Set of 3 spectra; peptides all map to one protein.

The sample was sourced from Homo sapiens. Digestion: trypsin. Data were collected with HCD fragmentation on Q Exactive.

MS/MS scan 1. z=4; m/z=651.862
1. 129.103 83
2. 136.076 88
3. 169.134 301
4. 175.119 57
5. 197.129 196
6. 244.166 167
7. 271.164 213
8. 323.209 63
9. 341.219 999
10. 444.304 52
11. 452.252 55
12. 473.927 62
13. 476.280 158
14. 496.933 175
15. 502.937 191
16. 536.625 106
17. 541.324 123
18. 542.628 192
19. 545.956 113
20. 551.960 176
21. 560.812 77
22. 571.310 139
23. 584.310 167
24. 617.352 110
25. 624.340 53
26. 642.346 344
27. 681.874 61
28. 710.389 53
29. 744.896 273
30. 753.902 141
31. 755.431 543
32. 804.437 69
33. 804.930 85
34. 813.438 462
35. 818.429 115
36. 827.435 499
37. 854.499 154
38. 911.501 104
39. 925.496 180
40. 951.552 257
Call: RLRDKQWHLEGSFPVLATEPPK
Probability correct: 0.99
Lower-ranked matches: none
Ions assigned: 244.166 [y2] | 341.219 [y3] | 571.310 [y5] | 642.346 [y6] | 755.431 [y7] | 854.499 [y8] | 951.552 [y9] | 476.280 [y9++] | 541.324 [b4] | 271.164 [b4++] | 560.812 [b8++] | 617.352 [b9++] | 681.874 [b10++] | 710.389 [b11++] | 473.927 [b11+++] | 753.902 [b12++] | 502.937 [b12+++] | 827.435 [b13++] | 551.960 [b13+++] | 584.310 [b14+++] | 925.496 [b15++] | 129.103 [y1-H2O] | 323.209 [y3-H2O] | 452.252 [y4-H2O] | 624.340 [y6-H2O] | 744.896 [b12-H2O++] | 818.429 [b13-H2O++] | 169.134 [PV-CO internal] | 197.129 [PV internal]

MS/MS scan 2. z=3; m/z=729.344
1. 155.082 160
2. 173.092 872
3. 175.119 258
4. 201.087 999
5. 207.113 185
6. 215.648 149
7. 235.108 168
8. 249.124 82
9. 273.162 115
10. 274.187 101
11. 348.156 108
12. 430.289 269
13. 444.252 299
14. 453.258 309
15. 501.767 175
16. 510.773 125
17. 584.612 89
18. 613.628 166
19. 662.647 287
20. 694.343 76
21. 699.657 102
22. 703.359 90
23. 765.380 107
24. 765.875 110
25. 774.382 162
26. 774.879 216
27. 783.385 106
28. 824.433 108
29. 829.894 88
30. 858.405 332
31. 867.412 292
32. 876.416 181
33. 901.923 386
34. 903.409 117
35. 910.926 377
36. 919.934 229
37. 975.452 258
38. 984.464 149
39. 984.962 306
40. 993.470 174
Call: AEFSGEC(+57.02)SNLADRGFDRVR
Probability correct: 0.99
Lower-ranked matches: none
Ions assigned: 175.119 [y1] | 274.187 [y2] | 430.289 [y3] | 215.648 [y3++] | 273.162 [y4++] | 453.258 [y7++] | 510.773 [y8++] | 783.385 [y13++] | 876.416 [y15++] | 919.934 [y16++] | 613.628 [y16+++] | 993.470 [y17++] | 662.647 [y17+++] | 201.087 [b2] | 348.156 [b3] | 444.252 [y7-H2O++] | 501.767 [y8-H2O++] | 774.382 [y13-H2O++] | 774.879 [y13-NH3++] | 867.412 [y15-H2O++] | 910.926 [y16-H2O++] | 984.464 [y17-H2O++] | 984.962 [y17-NH3++] | 173.092 [a2] | 207.113 [FS-CO internal] | 235.108 [FS internal]

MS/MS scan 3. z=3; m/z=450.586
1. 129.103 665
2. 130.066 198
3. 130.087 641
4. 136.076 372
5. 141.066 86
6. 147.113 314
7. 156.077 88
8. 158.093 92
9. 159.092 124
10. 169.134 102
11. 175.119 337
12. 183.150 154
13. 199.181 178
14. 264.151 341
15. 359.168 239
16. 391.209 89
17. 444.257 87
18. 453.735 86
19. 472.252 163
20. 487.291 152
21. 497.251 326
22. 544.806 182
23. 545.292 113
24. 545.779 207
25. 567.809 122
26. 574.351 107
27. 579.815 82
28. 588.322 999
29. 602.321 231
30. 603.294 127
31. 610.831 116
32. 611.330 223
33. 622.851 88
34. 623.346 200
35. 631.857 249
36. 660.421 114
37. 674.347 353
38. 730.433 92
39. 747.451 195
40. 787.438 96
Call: SDRLMSFRPIK
Probability correct: 0.99
Lower-ranked matches: none
Ions assigned: 147.113 [y1] | 660.421 [y5] | 747.451 [y6] | 631.857 [y10++] | 359.168 [b3] | 472.252 [b4] | 603.294 [b5] | 497.251 [b8++] | 545.779 [b9++] | 602.321 [b10++] | 129.103 [y1-H2O] | 130.087 [y1-NH3] | 730.433 [y6-NH3] | 487.291 [y8-H2O++] | 622.851 [y10-H2O++] | 623.346 [y10-NH3++] | 444.257 [a4] | 391.209 [SFR internal]

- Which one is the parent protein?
  Beta-crystallin B1 (CRYBB1, P53674).

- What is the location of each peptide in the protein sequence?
  AEFSGECSNLADRGFDRVR (74-92), SDRLMSFRPIK (133-143), RLRDKQWHLEGSFPVLATEPPK (231-252).

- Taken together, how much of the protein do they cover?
  21% of the protein: 52 of 252 residues.